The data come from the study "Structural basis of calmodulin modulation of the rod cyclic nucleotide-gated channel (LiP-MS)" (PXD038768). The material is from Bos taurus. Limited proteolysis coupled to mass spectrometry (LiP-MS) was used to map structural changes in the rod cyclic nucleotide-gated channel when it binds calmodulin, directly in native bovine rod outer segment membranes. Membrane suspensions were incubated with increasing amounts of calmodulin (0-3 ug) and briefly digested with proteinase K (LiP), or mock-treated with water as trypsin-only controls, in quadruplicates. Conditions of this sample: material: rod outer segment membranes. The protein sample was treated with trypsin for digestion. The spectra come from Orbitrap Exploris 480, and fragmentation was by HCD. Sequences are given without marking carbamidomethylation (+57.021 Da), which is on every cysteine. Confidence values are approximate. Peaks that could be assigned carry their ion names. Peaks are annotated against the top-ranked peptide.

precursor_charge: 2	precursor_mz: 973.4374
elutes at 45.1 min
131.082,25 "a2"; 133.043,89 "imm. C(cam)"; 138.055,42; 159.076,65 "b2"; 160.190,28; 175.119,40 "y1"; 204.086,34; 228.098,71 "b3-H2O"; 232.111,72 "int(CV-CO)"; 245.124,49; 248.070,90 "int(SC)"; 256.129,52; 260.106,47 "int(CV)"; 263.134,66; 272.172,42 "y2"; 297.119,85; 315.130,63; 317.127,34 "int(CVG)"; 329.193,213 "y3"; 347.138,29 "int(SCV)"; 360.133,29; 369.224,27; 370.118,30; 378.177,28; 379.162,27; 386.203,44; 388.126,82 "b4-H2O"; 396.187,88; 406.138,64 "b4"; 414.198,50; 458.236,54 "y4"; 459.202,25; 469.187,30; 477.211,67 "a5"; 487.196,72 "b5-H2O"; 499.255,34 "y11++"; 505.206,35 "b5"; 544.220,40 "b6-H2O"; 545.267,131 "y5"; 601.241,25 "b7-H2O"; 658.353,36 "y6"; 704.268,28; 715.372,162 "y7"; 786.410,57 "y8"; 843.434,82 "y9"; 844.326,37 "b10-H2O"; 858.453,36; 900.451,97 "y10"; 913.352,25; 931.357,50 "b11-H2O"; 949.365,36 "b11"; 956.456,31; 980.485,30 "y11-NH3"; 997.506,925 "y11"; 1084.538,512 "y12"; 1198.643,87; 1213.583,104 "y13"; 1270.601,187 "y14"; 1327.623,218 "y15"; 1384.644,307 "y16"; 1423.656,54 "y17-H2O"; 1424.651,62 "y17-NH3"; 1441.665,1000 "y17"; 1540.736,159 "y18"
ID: GTSCVGGGGESPGGAGLSEGPR (99%)
PTMs: only the fixed ones; Molecular formula: C76H124N26O32S; Calculated monoisotopic mass: 1944.8596 Da; Mass error: +0.3 ppm; Explained intensity: 85%; Bond coverage: 19 of 21; Protein match: InaF motif containing 1 (INAFM1, A0A3Q1MRM1); Location: 3-24; Measured neutral mass: 1944.860 Da; Order not shown by the fragments: G1-T2, S3-C4